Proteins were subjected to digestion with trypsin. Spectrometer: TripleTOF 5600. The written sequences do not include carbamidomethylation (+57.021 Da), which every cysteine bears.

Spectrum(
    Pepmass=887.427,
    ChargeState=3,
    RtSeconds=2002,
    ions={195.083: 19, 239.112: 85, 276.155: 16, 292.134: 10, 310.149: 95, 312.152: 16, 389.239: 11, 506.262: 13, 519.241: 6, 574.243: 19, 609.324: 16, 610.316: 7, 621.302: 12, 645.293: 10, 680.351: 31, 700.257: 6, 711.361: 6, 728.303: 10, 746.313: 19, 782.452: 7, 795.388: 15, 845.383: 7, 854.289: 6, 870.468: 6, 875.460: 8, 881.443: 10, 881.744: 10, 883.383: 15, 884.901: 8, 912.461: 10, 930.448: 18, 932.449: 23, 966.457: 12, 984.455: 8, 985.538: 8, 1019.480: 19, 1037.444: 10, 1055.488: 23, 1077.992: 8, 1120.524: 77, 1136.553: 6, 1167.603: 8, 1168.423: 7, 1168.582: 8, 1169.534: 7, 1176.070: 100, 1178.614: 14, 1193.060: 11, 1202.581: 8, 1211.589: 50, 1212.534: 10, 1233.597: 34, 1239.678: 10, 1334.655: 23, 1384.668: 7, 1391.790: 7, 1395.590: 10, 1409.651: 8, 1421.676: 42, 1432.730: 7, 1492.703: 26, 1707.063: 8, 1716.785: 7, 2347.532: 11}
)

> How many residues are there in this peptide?
Number of residues: 25.

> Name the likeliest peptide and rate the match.
1) THAPVDFDTALASTITSHDAGYIEK | firm

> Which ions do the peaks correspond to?
y2 +EK = 276.155 | y3 +I = 389.239 | y5 +GY = 609.324 | y6 +A = 680.351 | y7 +D = 795.388 | y8 +H = 932.449 | y9 +S = 1019.480 | y10 +T = 1120.524 | y11 +I = 1233.597 | y12 +T = 1334.655 | y13 +S = 1421.676 | y13++ = 711.361 | y14 +A = 1492.703 | y20++ = 1077.992 | y22++ +PV = 1176.070 | y23++ +A = 1211.589 | b2 +TH = 239.112 | b3 +A = 310.149 | b5 +PV = 506.262 | b6 +D = 621.302 | b8 +FD = 883.383 | b9 +T = 984.455 | b10 +A = 1055.488 | b11 +L = 1168.582 | b22++ = 1136.553 | b23++ +I = 1193.060 | y22-NH3++ = 1167.603 | y23-H2O++ = 1202.581 | b3-H2O = 292.134 | b9-H2O = 966.457 | b10-H2O = 1037.444 | b10-H2O++ = 519.241 | b14-H2O = 1409.651 | prec-H2O+++ = 881.443 | prec-NH3+++ = 881.744 | internal-PVD = 312.152 | internal-PVDFD = 574.243